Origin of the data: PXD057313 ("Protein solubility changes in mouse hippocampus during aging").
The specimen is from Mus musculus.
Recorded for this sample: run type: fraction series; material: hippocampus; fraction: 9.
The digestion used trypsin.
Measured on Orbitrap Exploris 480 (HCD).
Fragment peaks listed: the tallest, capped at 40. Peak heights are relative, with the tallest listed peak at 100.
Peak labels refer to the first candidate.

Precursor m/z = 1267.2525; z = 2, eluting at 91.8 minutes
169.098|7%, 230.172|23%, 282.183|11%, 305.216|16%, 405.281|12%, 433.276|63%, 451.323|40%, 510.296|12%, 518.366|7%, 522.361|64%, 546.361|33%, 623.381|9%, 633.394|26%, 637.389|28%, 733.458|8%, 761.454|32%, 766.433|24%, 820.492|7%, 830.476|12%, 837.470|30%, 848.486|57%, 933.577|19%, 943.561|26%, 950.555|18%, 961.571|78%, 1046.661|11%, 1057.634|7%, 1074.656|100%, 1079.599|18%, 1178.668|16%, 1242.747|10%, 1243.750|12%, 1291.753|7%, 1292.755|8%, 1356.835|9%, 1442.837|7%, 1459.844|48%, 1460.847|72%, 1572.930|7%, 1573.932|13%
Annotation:
| m/z | ion |
|---|---|
| 169.098 | internal PA |
| 282.183 | internal LPA |
| 305.216 | intact tag |
| 405.281 | a1 |
| 433.276 | b1 |
| 451.323 | y1 |
| 510.296 | internal PAIVE |
| 518.366 | a2 |
| 522.361 | y2 |
| 546.361 | b2 |
| 623.381 | internal PAIVEL |
| 633.394 | b3 |
| 637.389 | y3 |
| 733.458 | a4 |
| 761.454 | b4 |
| 766.433 | y4 |
| 820.492 | a5 |
| 830.476 | b5-H2O |
| 837.470 | y5 |
| 848.486 | b5 |
| 933.577 | a6 |
| 943.561 | b6-H2O |
| 950.555 | y6 |
| 961.571 | b6 |
| 1046.661 | a7 |
| 1057.634 | b7-NH3 |
| 1074.656 | b7 |
| 1079.599 | y7 |
| 1178.668 | y8 |
| 1242.747 | b9 |
| 1243.750 | b9 iso1 |
| 1291.753 | y9 |
| 1292.755 | y9 iso1 |
| 1459.844 | y11 |
| 1460.847 | y11 iso1 |
| 1572.930 | y12 |
| 1573.932 | y12 iso1 |
Peptide candidates:
#1 [+304.2071]-QLSQSLLPAIVELAEDAK[+304.2071]: 99%
Modified residues: a TMTpro tag on the N-terminus and a TMTpro tag on K18
Formula: C101[13C]14H195N23[15N]4O35
Error: +9.6 ppm
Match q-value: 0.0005